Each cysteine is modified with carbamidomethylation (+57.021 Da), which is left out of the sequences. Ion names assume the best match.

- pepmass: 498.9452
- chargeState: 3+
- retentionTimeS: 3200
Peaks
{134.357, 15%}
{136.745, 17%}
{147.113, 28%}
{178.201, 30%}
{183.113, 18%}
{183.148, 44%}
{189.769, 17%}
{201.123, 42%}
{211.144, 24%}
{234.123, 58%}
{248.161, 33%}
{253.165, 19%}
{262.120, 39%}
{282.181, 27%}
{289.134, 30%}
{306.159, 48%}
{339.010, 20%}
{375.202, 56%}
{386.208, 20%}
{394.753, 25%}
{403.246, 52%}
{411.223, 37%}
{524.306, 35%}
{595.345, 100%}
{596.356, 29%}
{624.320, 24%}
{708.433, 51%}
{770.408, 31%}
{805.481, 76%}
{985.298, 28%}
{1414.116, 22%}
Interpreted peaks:
- 147.113: y1
- 248.161: y2
- 411.223: y3
- 524.306: y4
- 595.345: y5
- 708.433: y6
- 805.481: y7
- 403.246: y7^2
- 262.120: b2
- 375.202: b3
- 234.123: a2
- 183.113: LS-18 internal
- 183.148: PL-28 internal
- 201.123: LS internal
- 211.144: PL internal
- 282.181: PLA internal
Putative peptide: NFLSEVPLALYTK
Match probability: 0.99
Modified residues: none
Precursor mass error: +0.5 ppm
Matched intensity: 66%
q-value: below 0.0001
Protein: Sulfite reductase [NADPH] flavoprotein component (MET10, P39692)
Organism: Saccharomyces cerevisiae

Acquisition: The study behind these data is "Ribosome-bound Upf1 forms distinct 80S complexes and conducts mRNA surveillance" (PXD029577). Organism: Saccharomyces cerevisiae. Enzyme used for proteolysis: trypsin.